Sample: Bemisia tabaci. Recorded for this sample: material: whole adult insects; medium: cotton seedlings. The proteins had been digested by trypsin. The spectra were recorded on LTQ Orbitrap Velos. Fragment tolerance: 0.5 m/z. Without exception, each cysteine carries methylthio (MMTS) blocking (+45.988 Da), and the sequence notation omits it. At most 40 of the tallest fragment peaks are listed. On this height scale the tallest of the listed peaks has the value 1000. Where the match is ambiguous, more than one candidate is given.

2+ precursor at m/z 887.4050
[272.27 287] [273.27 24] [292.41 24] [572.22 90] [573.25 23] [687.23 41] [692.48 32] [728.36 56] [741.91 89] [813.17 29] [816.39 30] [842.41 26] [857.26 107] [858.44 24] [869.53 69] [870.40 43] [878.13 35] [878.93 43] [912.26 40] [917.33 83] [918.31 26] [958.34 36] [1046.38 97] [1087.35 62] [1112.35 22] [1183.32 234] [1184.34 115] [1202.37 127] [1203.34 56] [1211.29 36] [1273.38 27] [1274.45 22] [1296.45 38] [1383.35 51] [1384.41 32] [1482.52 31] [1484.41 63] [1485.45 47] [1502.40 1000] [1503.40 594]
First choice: YQVSIHETEDANDPR (confidence 99%)
Modified residues: none; Theoretical neutral mass: 1772.7966 Da; Mass error: -0.6 ppm; Protein's organism: Bemisia tabaci; Neutral mass: 1772.795 Da; Order not fixed by the main ion series: Y1-Q2, N12-D13, P14-R15
Matched peaks:
[272.27 287] [y(2)] [273.27 24] [?] [292.41 24] [?] [572.22 90] [y(5)] [573.25 23] [?] [687.23 41] [y(6)] [692.48 32] [y(12) 2+] [728.36 56] [b(6)] [741.91 89] [y(13) 2+] [813.17 29] [?] [816.39 30] [y(7)] [842.41 26] [?] [857.26 107] [b(7)] [858.44 24] [b(7) M+1] [869.53 69] [?] [870.40 43] [?] [878.13 35] [?] [878.93 43] [?] [912.26 40] [?] [917.33 83] [y(8)] [918.31 26] [y(8) M+1] [958.34 36] [b(8)] [1046.38 97] [y(9)] [1087.35 62] [b(9)] [1112.35 22] [?] [1183.32 234] [y(10)] [1184.34 115] [?] [1202.37 127] [b(10)] [1203.34 56] [b(10) M+1] [1211.29 36] [?] [1273.38 27] [b(11)] [1274.45 22] [b(11) M+1] [1296.45 38] [y(11)] [1383.35 51] [y(12)] [1384.41 32] [y(12) M+1] [1482.52 31] [y(13)] [1484.41 63] [b(13)-H2O] [1485.45 47] [?] [1502.40 1000] [b(13)] [1503.40 594] [b(13) M+1]